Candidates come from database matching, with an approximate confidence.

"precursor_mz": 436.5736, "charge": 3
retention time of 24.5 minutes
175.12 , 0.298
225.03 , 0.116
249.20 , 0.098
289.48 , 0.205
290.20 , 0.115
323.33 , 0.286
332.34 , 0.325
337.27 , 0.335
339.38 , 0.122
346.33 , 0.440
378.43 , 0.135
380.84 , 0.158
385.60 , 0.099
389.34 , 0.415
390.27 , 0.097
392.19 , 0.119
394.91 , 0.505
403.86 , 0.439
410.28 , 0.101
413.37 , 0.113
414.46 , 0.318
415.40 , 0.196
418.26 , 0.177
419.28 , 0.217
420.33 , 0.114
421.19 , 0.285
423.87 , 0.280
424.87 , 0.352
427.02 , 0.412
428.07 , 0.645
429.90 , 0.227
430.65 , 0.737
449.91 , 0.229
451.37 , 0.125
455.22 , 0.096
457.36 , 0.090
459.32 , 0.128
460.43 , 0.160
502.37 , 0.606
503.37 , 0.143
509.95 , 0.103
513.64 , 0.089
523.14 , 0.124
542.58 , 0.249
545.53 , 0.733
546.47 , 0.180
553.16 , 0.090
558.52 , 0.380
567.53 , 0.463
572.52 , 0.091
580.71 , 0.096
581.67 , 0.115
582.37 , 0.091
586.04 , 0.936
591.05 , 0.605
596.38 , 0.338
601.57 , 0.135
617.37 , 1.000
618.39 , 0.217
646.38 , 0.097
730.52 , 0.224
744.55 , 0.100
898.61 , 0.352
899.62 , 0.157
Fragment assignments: y1 175.12, b2 225.03, y2 290.20, b7 2+ 346.33, y3 389.34, y3 isotope 390.27, b4-H2O or y7-H2O 2+ 392.19, b8 2+ 403.86, b4 410.28, precursor-H2O 3+ 430.65, y8 2+ 449.91, b9 2+ 460.43, y4 502.37, y4 isotope 503.37, b10 2+ 509.95, y10 2+ 542.58, b11 2+ 567.53, y11 2+ 586.04, y5 617.37, y5 isotope 618.39, y6 730.52, y8 898.61, y8 isotope 899.62
Interpretation: HSGKPAIDLVDR
ID confidence: high
Modified residues: none
Formula: C56H94N18O18
Monoisotopic mass: 1306.6993 Da
Bond coverage: 9 of 11
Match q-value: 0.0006
Residues whose order the peaks leave open: G3-K4, P5-A6

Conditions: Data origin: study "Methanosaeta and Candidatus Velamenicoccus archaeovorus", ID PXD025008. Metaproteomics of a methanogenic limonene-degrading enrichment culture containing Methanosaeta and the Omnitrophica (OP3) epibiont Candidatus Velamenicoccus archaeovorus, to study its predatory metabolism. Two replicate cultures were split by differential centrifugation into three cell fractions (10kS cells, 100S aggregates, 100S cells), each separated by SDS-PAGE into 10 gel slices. Sample conditions: run type: fraction series; organism: Methanosaeta and Candidatus Velamenicoccus archaeovorus (enrichment culture); material: cells; medium: methanogenic medium with limonene as carbon source; fraction: gel slice 10. Digestion was done with trypsin. Instrument = LTQ Orbitrap Velos; fragmentation = CID. Fragment masses are of low resolution, good to about 0.5 m/z.